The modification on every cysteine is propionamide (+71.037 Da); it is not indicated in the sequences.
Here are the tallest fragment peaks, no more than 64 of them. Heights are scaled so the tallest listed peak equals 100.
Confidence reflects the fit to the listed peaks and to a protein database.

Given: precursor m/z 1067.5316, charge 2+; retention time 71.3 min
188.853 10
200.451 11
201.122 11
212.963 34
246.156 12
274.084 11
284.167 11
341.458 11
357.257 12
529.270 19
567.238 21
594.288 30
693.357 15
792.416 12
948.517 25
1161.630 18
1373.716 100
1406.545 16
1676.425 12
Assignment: none found
Observed mass: 2133.049 Da

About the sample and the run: Species: Bos taurus. Sample conditions: strain: German Holstein; material: kidney cortex and medulla; medium: total mixed ration, 15% crude protein. Cleaved with trypsin. Source instrument: Q Exactive HF.